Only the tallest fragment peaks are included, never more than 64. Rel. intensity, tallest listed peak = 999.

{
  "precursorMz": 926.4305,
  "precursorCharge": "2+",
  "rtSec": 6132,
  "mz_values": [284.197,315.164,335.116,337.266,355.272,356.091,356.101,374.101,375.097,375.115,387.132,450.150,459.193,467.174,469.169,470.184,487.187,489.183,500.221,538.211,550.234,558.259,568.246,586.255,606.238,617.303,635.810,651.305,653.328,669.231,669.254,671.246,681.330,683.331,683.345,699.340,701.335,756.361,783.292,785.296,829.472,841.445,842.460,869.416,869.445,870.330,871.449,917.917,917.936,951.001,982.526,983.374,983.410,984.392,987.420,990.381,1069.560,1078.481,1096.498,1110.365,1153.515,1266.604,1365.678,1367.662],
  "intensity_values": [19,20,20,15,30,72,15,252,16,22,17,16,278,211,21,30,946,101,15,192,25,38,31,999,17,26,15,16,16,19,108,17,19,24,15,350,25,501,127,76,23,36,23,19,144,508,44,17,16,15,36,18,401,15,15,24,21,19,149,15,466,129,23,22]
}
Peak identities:
  467.174 y3
  538.211 y4
  669.254 y5
  783.292 y6
  870.330 y7
  983.410 y8
  1096.498 y9
  1153.515 y10
  1266.604 y11
  1365.678 y12
  683.331 y12++
  374.101 b3
  487.187 b4
  586.255 b5
  699.340 b6
  756.361 b7
  869.445 b8
  982.526 b9
  1069.560 b10
  450.150 y3-NH3
  1078.481 y9-H2O
  356.091 b3-H2O
  568.246 b5-H2O
  681.330 b6-H2O
  1367.662 b13-H2O
  459.193 a4
  558.259 a5
  841.445 a8
  917.917 parent-NH3++
  284.197 internal LGI
  315.164 internal LSN
Interpretation: C[+39.9949]TEIVLGILSNMAC[+57.0215]C[+57.0215]K
Estimated probability: 0.70
Precursor neutral mass: 1850.846 Da

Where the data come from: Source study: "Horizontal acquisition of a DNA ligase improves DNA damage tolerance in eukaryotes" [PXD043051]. Species of origin: Adineta vaga. Digestion: trypsin. Run on timsTOF Pro.